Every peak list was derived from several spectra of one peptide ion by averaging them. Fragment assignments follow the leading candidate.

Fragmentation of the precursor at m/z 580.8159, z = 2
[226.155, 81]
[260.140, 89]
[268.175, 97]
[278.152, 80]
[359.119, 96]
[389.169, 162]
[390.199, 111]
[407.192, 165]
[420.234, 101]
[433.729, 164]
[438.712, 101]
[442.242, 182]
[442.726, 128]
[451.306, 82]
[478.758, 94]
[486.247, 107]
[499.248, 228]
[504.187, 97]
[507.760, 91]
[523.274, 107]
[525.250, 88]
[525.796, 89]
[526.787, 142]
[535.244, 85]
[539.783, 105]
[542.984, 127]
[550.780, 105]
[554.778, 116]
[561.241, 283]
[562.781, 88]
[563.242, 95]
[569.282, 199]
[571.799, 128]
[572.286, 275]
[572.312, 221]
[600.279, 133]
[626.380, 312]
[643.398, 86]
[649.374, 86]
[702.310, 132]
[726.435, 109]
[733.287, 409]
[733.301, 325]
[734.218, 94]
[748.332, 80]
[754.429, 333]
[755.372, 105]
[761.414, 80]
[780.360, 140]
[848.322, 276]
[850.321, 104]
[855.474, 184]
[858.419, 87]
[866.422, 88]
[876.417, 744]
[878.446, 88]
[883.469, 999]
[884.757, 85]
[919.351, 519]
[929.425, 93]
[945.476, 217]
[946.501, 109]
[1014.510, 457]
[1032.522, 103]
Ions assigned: {"278.152": "y2 +MK", "407.192": "y3 +E", "535.244": "y4 +Q", "876.417": "y7 +PPF", "438.712": "y7++", "1032.522": "y8 +R", "626.380": "b5", "754.429": "b6 +Q", "883.469": "b7 +E", "442.242": "b7++", "1014.510": "b8 +M", "507.760": "b8++", "260.140": "y2-H2O", "858.419": "y7-H2O", "268.175": "b2-NH3", "433.729": "b7-NH3++", "499.248": "b8-NH3++", "726.435": "a6", "855.474": "a7", "571.799": "precursor-H2O++", "572.286": "precursor-NH3++"}
Best candidate: KRPPFQEMK
Probability correct: 0.99
PTMs: none
Theoretical neutral mass: 1159.6172 Da

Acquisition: Sample species: Zea mays. Frag. method: CID.